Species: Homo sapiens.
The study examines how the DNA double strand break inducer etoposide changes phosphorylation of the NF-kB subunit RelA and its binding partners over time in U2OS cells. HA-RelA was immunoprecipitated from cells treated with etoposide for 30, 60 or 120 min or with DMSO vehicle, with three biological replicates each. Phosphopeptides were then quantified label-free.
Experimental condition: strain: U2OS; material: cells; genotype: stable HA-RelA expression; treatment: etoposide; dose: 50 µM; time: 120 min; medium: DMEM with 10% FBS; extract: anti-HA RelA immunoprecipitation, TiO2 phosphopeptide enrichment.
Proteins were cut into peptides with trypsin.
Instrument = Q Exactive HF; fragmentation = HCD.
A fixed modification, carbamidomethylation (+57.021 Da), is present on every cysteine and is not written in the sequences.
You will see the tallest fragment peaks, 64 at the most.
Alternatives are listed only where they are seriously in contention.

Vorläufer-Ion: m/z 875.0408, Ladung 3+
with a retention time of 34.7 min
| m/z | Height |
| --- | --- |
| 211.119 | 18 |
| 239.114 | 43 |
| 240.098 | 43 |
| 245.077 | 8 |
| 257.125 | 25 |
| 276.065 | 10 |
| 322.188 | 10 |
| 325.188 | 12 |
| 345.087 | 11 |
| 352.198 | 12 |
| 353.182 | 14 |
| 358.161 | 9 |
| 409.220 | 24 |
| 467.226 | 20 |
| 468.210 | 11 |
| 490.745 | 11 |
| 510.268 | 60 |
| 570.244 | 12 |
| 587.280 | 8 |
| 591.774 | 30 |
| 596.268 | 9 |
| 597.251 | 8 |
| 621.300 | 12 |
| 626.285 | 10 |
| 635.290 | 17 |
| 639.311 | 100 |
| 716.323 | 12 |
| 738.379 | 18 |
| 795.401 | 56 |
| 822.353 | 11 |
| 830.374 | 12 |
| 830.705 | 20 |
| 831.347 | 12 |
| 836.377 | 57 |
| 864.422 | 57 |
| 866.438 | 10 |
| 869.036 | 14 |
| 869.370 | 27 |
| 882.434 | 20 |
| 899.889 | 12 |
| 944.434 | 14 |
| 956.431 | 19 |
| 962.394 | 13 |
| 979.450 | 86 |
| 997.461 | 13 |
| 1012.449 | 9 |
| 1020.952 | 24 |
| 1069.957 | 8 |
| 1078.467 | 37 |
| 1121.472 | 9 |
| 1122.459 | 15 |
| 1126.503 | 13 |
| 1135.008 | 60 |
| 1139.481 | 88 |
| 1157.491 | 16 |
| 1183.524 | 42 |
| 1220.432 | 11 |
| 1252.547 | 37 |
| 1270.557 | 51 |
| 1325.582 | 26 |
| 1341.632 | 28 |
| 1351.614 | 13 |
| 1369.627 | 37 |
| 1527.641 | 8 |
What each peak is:
b(2)-H2O+	239.11
b(2)-NH3+	240.10
DE internal	245.08
b(2)+	257.13
CD internal	276.07
y(2)+	322.19
b(3)-H2O+	352.20
b(3)-NH3+	353.18
IDE internal	358.16
y(3)+	409.22
b(4)-H2O+	467.23
b(4)-NH3+	468.21
b(8)-H2O++	490.75
y(4)+	510.27
y(10)-H3PO4++	570.24
b(10)-H2O++	591.77
b(5)-H2O+	596.27
b(5)-NH3+	597.25
y(5)-H2O+	621.30
b(11)-H2O++	635.29
y(5)+	639.31
y(6)+	738.38
y(7)+	795.40
b(14)-H2O++	822.35
y(8)-H3PO4+	864.42
b(7)-NH3+	866.44
precursor-H2O+++	869.04
precursor-NH3+++	869.37
y(16)-H3PO4++	899.89
y(17)-H3PO4++	956.43
y(8)+	962.39
y(9)-H3PO4+	979.45
y(18)-H3PO4++	1020.95
y(19)-H3PO4++	1078.47
y(20)-H3PO4++	1135.01
y(10)-H3PO4+	1139.48
b(10)-NH3+	1183.52
y(10)-NH3+	1220.43
b(11)-NH3+	1270.56
y(12)-H3PO4+	1325.58
b(12)-NH3+	1369.63
y(14)-H3PO4+	1527.64
Sequence: QQIDELRDSDSVCDS(ph)GVETSFR
Confidence in the match: fairly confident, 95%
Molecular formula: C102H164N31O46PS
Calculated monoisotopic mass: 2622.0905 Da
Explained intensity: 77%
Cleavages seen: 8 of 21
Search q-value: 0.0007
From protein: Nuclear factor NF-kappa-B p105 subunit (NFKB1, P19838)
Protein positions: 913-934
Taxon: Homo sapiens
Neutral mass: 2622.101 Da
Order taken from the database: I3-D14, F21-R22